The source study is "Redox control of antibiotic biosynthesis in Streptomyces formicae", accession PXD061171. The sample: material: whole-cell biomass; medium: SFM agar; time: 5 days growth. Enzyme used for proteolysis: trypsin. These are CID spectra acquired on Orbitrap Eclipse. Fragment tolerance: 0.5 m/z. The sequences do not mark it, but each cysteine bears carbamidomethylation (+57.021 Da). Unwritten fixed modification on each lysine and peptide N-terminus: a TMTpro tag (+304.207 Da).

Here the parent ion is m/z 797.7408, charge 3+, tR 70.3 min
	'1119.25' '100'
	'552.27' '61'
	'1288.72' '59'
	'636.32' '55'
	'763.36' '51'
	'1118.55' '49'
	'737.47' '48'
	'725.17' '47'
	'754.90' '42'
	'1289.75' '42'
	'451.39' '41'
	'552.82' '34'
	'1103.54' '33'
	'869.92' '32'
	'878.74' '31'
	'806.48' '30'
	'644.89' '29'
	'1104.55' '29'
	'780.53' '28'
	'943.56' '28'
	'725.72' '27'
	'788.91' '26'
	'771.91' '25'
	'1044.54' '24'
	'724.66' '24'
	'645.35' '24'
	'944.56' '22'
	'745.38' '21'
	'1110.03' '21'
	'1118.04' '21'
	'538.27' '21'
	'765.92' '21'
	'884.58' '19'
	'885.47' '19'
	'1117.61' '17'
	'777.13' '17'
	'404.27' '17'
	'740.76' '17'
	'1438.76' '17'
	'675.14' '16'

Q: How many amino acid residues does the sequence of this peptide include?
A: 15 amino acid residues.

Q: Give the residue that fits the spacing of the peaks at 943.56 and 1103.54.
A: Gap 159.98: cysteine (C) with carbamidomethylation, residue mass 160.03.

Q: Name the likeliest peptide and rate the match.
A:
  VVSTDHCPFCFTGQK [0.99]

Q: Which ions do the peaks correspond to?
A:
b1: 404.27
y1: 451.39
b7++: 552.27
y3: 636.32
y8++: 644.89
y9++: 725.17
y4: 737.47
b10-H2O++: 745.38
b5: 806.48
b12++: 878.74
y5: 884.58
b6: 943.56
y6: 1044.54
b7: 1103.54
b7 isotope: 1104.55
y8: 1288.72
y8 isotope: 1289.75

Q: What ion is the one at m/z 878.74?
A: m/z 878.74 is labelled b12++, which refers to the first 12 residues (VVSTDHCPFCFT), charge 2+.

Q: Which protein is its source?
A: D-hydantoinase (KY5_6703, A0A291QJ36), residues 314 to 328.

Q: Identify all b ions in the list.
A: b1, b5, b6, b7 and b12.

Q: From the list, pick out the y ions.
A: y1, y3, y4, y5, y6, y8 and y9.